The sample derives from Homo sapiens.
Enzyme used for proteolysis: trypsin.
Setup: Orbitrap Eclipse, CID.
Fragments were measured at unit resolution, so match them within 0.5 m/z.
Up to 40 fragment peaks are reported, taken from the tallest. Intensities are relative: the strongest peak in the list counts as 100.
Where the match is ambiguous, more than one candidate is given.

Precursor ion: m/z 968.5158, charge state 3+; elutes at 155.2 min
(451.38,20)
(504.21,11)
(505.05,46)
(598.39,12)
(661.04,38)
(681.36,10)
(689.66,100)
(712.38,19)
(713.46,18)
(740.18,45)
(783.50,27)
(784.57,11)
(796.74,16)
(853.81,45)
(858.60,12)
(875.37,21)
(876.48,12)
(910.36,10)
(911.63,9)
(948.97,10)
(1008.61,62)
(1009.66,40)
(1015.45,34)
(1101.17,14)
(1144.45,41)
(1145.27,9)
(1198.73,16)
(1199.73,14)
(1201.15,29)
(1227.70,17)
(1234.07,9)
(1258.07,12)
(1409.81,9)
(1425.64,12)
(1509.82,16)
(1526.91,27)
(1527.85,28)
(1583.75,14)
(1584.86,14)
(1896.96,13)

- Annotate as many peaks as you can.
  689.66 = y10(2+), 1008.61 = y6, 505.05 = y6(2+), 740.18 = y11(2+), 853.81 = y13(2+), 1144.45 = y19(2+), 1009.66 = y6 M+1, 661.04 = y9(2+), 1015.45 = y16(2+), 1201.15 = y20(2+), 1527.85 = b14 M+1, 1526.91 = b14, 783.50 = y4, 875.37 = b8, 451.38 = y1, 712.38 = y3, 796.74 = y12(2+), 1509.82 = b14-NH3, 1198.73 = b11, 1199.73 = b11 M+1, 1583.75 = b15, 1584.86 = b15 M+1, 1425.64 = b13, 598.39 = y2, 876.48 = b8 M+1, 784.57 = y4 M+1, 504.21 = b4, 948.97 = b18(2+), 910.36 = y14(2+), 911.63 = y5

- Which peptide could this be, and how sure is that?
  {"M[+15.9949]ENILSGNPLLNLTGPSQPQANFK[+304.2071]": 0.99}

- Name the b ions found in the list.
  b4, b8, b11, b13, b14, b15 and b18.